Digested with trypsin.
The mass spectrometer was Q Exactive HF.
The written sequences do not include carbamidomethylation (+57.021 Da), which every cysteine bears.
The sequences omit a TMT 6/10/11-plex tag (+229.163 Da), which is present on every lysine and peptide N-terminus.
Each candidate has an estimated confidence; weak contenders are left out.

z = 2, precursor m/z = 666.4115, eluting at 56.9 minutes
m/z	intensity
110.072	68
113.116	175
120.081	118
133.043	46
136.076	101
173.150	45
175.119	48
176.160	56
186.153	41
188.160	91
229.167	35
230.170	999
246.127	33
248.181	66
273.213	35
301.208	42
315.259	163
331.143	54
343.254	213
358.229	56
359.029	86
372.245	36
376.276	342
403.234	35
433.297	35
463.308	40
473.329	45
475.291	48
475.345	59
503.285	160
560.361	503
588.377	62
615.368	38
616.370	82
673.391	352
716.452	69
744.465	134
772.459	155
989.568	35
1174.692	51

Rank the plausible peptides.
1. LCLGVPSK	confident, 99%

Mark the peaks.
376.28 y1 +K, 463.31 y2 +S, 560.36 y3 +P, 716.45 y5 +GV, 989.57 y7 +CL, 343.25 b1 +L, 503.29 b2 +C, 616.37 b3 +L, 673.39 b4 +G, 772.46 b5 +V, 315.26 a1, 475.29 a2, 588.38 a3, 744.47 a5, 331.14 CLG internal, 133.04 immonium C(cam), 230.17 cleaved tag

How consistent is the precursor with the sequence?
Since the calculated m/z is 666.4097, the error works out to +2.7 ppm.